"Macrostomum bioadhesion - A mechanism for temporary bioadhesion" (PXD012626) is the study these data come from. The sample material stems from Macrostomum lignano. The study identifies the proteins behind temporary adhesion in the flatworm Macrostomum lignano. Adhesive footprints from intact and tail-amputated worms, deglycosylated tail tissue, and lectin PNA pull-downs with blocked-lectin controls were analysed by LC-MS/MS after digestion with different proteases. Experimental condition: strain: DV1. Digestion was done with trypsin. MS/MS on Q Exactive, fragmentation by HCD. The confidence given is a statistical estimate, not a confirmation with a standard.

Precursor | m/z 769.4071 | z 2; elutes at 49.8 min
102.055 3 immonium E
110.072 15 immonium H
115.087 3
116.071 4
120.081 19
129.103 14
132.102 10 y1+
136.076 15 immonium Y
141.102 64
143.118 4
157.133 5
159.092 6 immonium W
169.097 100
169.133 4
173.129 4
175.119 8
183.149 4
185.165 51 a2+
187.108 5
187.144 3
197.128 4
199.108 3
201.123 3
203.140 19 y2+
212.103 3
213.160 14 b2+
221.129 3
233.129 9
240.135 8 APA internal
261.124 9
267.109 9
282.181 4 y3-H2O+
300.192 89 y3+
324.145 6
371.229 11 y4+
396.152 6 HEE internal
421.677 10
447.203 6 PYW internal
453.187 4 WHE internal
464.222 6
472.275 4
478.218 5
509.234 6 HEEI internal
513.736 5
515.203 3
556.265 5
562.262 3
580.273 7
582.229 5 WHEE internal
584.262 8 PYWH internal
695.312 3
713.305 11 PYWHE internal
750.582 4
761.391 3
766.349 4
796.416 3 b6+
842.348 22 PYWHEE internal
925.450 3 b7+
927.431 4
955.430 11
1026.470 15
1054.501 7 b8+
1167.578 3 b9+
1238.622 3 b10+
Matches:
  VLPYWHEEIAPAI (firm)
Mods: none
Molecular formula: C75H108N16O19
Precursor mass error: +1.3 ppm
Backbone bonds with an ion: 8 of 12
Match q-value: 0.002
Precursor neutral mass: 1536.800 Da
Specificity: one end was not made by the enzyme